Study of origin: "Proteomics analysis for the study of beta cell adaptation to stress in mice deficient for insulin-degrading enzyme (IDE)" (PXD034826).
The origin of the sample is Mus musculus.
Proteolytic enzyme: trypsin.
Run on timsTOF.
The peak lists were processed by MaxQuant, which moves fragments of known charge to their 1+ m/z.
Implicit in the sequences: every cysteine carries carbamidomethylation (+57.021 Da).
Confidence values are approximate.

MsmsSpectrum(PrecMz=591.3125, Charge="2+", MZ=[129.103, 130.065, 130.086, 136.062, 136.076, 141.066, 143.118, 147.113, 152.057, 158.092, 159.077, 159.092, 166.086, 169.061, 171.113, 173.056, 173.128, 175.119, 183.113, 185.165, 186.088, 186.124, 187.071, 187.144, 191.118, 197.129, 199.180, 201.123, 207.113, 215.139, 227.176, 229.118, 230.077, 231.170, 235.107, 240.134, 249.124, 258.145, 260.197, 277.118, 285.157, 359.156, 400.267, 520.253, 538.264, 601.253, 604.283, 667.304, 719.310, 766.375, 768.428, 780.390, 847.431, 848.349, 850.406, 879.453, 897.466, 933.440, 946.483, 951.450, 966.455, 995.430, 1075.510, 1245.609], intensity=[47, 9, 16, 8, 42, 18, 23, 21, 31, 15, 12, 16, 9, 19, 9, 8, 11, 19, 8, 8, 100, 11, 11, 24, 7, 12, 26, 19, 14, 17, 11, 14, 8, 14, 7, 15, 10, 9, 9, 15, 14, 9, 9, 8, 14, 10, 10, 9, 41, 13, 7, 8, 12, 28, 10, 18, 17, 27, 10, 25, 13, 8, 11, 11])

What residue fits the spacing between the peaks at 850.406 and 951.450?
The interval measures 101.044 and matches threonine (T), residue mass 101.048.

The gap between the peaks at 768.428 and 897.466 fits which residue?
Observed 129.038, residue mass 129.043, matched to glutamate (E).

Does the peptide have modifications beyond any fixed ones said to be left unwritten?
No.

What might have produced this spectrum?
ANVELDHATLV
Confidence: 99%

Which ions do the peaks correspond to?
231.170 [y2], 768.428 [y7], 897.466 [y8], 186.088 [b2], 285.157 [b3], 850.406 [b8], 951.450 [b9], 879.453 [y8-18], 169.061 [b2-17], 933.440 [b9-18], 158.092 [a2]

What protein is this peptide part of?
Transducin beta-like protein 2 (Tbl2, Q9R099), residues 128 to 138.

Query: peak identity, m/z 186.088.
m/z 186.088 is identified as b2, representing the first 2 residues (AN), charge 1+.

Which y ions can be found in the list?
y2, y7 and y8.